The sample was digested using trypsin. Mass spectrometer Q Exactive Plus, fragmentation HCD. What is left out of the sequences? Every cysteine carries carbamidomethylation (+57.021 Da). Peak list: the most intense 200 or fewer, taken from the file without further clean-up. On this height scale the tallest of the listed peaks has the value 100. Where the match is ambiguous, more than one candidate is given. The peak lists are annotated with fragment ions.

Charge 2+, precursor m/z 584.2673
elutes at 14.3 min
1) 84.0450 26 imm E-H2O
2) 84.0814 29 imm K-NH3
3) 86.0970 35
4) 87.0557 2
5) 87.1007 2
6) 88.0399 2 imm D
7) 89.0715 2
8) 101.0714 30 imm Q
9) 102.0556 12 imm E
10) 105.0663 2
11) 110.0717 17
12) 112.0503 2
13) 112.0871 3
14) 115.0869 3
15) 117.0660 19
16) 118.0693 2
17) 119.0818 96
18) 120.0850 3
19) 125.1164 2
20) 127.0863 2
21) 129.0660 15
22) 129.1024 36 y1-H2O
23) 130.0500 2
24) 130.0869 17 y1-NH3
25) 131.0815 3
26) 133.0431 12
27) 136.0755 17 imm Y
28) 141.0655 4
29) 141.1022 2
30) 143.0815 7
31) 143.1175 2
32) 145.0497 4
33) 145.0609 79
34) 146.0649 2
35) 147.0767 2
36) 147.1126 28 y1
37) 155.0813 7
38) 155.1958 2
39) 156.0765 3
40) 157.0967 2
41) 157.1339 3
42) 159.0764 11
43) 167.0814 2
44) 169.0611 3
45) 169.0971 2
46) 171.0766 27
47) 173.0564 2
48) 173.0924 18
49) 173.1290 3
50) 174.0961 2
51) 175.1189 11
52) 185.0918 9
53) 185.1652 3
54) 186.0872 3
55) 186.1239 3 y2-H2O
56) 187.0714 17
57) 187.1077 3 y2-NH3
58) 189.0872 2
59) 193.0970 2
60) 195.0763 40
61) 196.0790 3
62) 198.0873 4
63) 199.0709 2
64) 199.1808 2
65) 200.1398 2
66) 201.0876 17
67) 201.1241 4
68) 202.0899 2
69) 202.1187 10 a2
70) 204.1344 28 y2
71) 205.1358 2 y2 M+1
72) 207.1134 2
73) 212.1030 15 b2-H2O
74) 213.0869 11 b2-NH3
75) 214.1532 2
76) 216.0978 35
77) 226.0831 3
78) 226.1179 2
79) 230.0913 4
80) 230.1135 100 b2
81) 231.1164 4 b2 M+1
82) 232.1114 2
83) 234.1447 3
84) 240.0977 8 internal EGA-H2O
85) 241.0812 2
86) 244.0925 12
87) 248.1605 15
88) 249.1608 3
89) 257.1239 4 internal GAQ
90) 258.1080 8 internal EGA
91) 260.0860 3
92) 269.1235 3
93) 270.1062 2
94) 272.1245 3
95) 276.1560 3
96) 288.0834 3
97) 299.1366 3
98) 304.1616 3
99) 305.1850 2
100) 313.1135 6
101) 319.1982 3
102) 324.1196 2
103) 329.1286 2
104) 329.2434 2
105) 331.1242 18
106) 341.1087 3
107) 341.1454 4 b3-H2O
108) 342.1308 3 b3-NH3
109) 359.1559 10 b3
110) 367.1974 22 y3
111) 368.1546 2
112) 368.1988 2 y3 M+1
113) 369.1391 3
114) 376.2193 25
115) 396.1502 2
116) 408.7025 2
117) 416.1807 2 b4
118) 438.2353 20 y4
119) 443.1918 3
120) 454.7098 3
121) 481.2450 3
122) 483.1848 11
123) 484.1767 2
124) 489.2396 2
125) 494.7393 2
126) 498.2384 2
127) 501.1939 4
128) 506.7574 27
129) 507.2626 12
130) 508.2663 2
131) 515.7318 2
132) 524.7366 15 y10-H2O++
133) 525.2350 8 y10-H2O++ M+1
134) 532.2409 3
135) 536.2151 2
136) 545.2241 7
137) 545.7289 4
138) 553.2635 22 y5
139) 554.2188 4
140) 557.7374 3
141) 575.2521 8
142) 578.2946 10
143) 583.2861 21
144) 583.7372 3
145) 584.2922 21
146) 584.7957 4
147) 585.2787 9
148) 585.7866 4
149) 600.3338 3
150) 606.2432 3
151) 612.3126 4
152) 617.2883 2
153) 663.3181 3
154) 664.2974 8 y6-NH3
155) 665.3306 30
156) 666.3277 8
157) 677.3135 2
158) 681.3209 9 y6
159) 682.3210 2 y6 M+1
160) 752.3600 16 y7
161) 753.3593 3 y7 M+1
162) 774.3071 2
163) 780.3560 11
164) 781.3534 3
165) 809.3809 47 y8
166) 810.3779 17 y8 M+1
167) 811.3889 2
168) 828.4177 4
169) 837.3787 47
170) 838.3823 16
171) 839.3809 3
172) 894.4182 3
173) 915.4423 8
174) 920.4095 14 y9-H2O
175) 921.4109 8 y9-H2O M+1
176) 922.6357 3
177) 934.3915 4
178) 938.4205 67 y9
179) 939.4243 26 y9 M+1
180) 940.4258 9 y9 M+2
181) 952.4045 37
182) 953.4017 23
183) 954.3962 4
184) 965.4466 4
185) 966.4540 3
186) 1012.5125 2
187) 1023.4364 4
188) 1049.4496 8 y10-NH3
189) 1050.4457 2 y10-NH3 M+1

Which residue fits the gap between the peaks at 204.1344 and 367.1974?
Gap: 163.0630 | Match: tyrosine (Y) | Residue mass: 163.0633

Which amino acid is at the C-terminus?
Lysine (K)

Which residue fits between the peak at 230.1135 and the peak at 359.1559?
Here the gap is 129.0424, a match for glutamate (E) with its residue mass of 129.0426.

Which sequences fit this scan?
TQEGAQDAYGK
Est. probability: 0.99
Probable co-eluting peptide: SGADGDSAMGATK/2 at m/z 584.25, with b2 145.0609, b3 216.0978, y2 248.1605, y3 319.1982, b4 331.1242, y4 376.2193, y5 507.2626, y6 578.2946, y7 665.3306, y8 780.3560, y9 837.3787, y10 952.4045, y11 1023.4364